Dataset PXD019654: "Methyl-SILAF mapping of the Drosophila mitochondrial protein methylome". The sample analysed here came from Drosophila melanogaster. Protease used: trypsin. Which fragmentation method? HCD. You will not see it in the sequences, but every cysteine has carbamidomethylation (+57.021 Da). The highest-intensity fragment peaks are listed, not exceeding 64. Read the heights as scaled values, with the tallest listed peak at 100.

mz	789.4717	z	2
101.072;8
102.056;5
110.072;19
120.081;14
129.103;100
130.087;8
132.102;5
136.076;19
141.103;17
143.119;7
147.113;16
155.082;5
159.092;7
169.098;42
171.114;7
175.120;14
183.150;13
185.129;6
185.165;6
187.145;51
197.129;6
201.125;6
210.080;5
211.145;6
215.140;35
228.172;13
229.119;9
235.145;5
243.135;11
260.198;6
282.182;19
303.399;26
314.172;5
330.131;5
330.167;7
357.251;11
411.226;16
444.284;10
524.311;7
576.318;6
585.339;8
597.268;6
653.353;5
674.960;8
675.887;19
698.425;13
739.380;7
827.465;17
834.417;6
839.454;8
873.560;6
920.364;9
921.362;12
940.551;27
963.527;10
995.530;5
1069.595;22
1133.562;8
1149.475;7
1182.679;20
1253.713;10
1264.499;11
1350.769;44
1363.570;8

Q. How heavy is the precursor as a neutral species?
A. From (m/z − 1.00728) × 2 we get 1576.929 Da.

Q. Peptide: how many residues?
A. It has 14 residues.

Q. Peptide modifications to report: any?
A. The answer is no.

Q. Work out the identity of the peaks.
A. y1 = 147.113 | y2 = 260.198 | y3 = 357.251 | y5 = 585.339 | y6 = 698.425 | y7 = 827.465 | y8 = 940.551 | y9 = 1069.595 | y10 = 1182.679 | y11 = 1253.713 | y12 = 1350.769 | y12++ = 675.887 | b2 = 228.172 | y1-H2O = 129.103 | y1-NH3 = 130.087 | b2-NH3 = 211.145 | internal PAL = 282.182 | internal ALE = 314.172 | internal PALE = 411.226 | internal PALEL = 524.311 | internal PALELE = 653.353 | E immonium = 102.056

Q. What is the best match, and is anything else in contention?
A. KVPALELELNNPIK (confidence 99%)

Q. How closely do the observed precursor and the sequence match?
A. Calculated m/z 789.4667 implies an error of +6.3 ppm.